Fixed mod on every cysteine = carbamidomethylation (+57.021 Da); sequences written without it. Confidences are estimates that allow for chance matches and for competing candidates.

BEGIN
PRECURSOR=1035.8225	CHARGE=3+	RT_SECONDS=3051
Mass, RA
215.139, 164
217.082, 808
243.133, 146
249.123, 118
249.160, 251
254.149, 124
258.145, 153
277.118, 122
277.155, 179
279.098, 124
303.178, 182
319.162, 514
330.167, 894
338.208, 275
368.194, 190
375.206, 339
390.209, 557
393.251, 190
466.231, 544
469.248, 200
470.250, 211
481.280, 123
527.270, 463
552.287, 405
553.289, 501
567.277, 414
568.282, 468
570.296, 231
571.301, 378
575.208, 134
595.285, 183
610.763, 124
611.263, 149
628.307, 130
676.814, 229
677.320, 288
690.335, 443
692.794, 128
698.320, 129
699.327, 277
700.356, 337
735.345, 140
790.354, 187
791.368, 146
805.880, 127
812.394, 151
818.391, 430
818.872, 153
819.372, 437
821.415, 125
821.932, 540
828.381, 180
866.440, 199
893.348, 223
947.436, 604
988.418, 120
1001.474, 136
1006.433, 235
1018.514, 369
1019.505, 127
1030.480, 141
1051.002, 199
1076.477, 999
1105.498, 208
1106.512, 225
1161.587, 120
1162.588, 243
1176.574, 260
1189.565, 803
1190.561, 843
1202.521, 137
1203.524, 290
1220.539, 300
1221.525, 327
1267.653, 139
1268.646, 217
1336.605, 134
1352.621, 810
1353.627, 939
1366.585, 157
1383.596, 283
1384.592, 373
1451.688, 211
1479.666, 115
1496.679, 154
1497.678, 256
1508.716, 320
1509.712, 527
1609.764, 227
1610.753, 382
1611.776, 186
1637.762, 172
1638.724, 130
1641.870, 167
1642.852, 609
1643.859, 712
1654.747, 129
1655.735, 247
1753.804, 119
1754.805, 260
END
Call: ESFNDYHLVDYLTGVYLEEQYHSQR [secure]
Calculated monoisotopic mass: 3104.4152 Da
Precursor error: +9.8 ppm
Matched intensity: 47%
Bonds covered: 18 of 24
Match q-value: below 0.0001
Precursor neutral mass: 3104.446 Da
Peaks accounted for:
| m/z | ion |
|---|---|
| 303.178 | y2 |
| 390.209 | y3 |
| 527.270 | y4 |
| 690.335 | y5 |
| 818.391 | y6 |
| 947.436 | y7 |
| 1076.477 | y8 |
| 1189.565 | y9 |
| 595.285 | y9(2+) |
| 1352.621 | y10 |
| 676.814 | y10(2+) |
| 1451.688 | y11 |
| 1508.716 | y12 |
| 1609.764 | y13 |
| 217.082 | b2 |
| 893.348 | b7 |
| 1006.433 | b8 |
| 1105.498 | b9 |
| 1220.539 | b10 |
| 610.763 | b10(2+) |
| 1383.596 | b11 |
| 1496.679 | b12 |
| 1654.747 | b14 |
| 1753.804 | b15 |
| 575.208 | b5-H2O |
| 988.418 | b8-H2O |
| 1202.521 | b10-H2O |
| 1479.666 | b12-NH3 |
| 790.354 | b13-H2O(2+) |
| 818.872 | b14-H2O(2+) |
| 819.372 | b14-NH3(2+) |
| 258.145 | internal TGV |
| 611.263 | b10(2+) M+1 |
| 677.320 | y10(2+) M+1 |
| 1190.561 | y9 M+1 |
| 1353.627 | y10 M+1 |
| 1384.592 | b11 M+1 |
| 1497.678 | b12 M+1 |
| 1509.712 | y12 M+1 |

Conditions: Enzyme: trypsin. Acquisition was done on Q Exactive HF.